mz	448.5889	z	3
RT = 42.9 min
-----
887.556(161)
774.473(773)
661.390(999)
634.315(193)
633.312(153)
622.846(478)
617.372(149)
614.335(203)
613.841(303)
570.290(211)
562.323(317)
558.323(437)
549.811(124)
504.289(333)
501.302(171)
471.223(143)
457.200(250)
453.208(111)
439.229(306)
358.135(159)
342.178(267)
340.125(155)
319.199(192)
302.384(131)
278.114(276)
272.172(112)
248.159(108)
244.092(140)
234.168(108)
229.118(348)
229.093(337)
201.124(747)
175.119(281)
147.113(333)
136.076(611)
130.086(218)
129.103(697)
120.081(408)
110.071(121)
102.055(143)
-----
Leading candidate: VENNLIVDKATK
Confidence: very high, 99%
PTMs: none
Elemental formula: C58H102N16O20
Error: -0.6 ppm
Source protein: Cyclin-dependent kinase 13 (CDK13, Q14004)
Taxon: Homo sapiens
Measured neutral mass: 1342.745 Da
Order not fixed by the main ion series: D8-K9
Peaks accounted for:
-----
887.556(161) "y8"
774.473(773) "y7"
661.390(999) "y6"
634.315(193) "?"
633.312(153) "?"
622.846(478) "y11(2+)"
617.372(149) "?"
614.335(203) "y11-17(2+)"
613.841(303) "y11-18(2+)"
570.290(211) "b5"
562.323(317) "y5"
558.323(437) "y10(2+)"
549.811(124) "y10-17(2+)"
504.289(333) "b9-18(2+)"
501.302(171) "y9(2+)"
471.223(143) "ENNL internal"
457.200(250) "b4"
453.208(111) "?"
439.229(306) "?"
358.135(159) "ENN internal"
342.178(267) "NNL internal"
340.125(155) "ENN-18 internal"
319.199(192) "y3"
302.384(131) "?"
278.114(276) "?"
272.172(112) "?"
248.159(108) "y2"
244.092(140) "EN internal"
234.168(108) "?"
229.118(348) "b2"
229.093(337) "NN internal"
201.124(747) "a2"
175.119(281) "?"
147.113(333) "y1"
136.076(611) "?"
130.086(218) "y1-17"
129.103(697) "y1-18"
120.081(408) "?"
110.071(121) "?"
102.055(143) "imm E"
-----

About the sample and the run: Sample organism: Homo sapiens. Sample conditions: material: cultured breast cancer cells. Enzyme: trypsin. Fragmentation was done with HCD.